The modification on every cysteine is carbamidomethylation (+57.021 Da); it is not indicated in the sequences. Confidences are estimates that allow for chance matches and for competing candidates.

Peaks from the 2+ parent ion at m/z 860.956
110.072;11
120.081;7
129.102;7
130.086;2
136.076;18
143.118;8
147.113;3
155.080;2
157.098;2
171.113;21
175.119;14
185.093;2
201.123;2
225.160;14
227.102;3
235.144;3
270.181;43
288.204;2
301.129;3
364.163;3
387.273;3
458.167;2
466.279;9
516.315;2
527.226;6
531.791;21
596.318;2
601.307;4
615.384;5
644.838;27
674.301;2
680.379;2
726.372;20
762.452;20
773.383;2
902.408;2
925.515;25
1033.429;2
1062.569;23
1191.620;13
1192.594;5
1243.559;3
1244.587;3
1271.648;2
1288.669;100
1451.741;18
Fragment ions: imm H (110.072), imm F (120.081), imm Y (136.076), a2 (143.118), b2 (171.113), y1 (175.119), PE internal (227.102), b3 (270.181), y2 (288.204), HY internal (301.129), PEH internal (364.163), y3 (387.273), y4 (516.315), YPEH internal (527.226), y8 2+ (531.791), y9 2+ (596.318), y5 (615.384), y10 2+ (644.838), y11 2+ (726.372), y6 (762.452), y7 (925.515), y8 (1062.569), y9 (1191.620), y10-NH3 (1271.648), y10 (1288.669), y11 (1451.741)
Likeliest peptide: GLVYPEHYFVEVLR - 99%
Formula: C83H121N19O21 | Calculated monoisotopic mass: 1719.8984 Da | Explained intensity: 85% | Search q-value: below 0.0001 | Protein match: Annexin (AN34, O81536) | Organism: Solanum lycopersicum | Stretches of unproven order: G1-L2

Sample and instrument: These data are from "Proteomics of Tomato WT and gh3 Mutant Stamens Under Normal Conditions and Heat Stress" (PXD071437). Sample source (organism): Solanum lycopersicum. Recorded for this sample: strain: Micro-Tom; material: stamens from 10 mm floral buds. Proteins were digested with trypsin. The data come from Q Exactive.